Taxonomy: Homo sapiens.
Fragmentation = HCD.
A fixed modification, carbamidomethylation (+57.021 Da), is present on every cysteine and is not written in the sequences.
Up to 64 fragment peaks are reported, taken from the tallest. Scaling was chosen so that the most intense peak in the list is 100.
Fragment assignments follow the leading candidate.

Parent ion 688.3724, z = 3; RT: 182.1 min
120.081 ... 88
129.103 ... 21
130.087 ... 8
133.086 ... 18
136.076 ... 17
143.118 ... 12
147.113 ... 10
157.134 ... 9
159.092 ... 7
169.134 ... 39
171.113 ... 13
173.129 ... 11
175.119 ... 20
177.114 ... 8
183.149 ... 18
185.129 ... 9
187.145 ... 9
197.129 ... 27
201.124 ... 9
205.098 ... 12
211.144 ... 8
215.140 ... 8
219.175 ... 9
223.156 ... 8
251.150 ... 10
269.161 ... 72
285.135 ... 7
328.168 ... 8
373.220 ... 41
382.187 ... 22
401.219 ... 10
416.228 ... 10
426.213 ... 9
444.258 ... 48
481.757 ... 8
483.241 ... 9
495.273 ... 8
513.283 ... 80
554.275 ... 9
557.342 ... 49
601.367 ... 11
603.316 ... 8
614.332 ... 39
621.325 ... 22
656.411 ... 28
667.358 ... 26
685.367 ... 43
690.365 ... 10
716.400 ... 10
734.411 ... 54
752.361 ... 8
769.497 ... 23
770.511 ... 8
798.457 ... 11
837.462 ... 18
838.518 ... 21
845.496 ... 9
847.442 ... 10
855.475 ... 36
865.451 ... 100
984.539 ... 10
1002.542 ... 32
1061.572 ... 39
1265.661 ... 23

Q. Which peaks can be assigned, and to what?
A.
* 269.16 = y2 +HI
* 416.23 = y3 +F
* 513.28 = y4 +P
* 614.33 = y5 +T
* 685.37 = y6 +A
* 798.46 = y7 +I
* 855.48 = y8 +G
* 1002.54 = y9 +F
* 621.33 = b5
* 734.41 = b6 +I
* 865.45 = b7 +M
* 481.76 = b8++ +P
* 1061.57 = b9 +V
* 1265.66 = b11 +FG
* 251.15 = y2-H2O
* 495.27 = y4-H2O
* 667.36 = y6-H2O
* 837.46 = y8-H2O
* 984.54 = y9-H2O
* 603.32 = b5-H2O
* 716.40 = b6-H2O
* 847.44 = b7-H2O
* 143.12 = GI-CO internal
* 157.13 = IA-CO internal
* 169.13 = PV-CO internal
* 171.11 = GI internal
* 173.13 = TV-CO internal
* 185.13 = IA internal
* 197.13 = PV internal
* 201.12 = TV internal
* 205.10 = FG internal
* 285.14 = FH internal
* 328.17 = MPV internal
* 382.19 = PFH internal
* 401.22 = PVFG internal
* 120.08 = imm. F
* 136.08 = imm. Y

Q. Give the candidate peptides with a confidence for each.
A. KYETVIMPVFGIATPFHI 0.99

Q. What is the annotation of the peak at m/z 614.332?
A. The ion y5 gives the peak at m/z 614.332; it corresponds to the last 5 residues (TPFHI), charge 1+.

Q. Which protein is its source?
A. FACT complex subunit SPT16 (SUPT16H, Q9Y5B9), residues 534 to 551.

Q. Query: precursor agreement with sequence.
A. Since the calculated m/z is 688.3727, the error works out to -0.4 ppm.

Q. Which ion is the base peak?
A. The ion at m/z 865.451 is b7, corresponding to the first 7 residues (KYETVIM), charge 1+.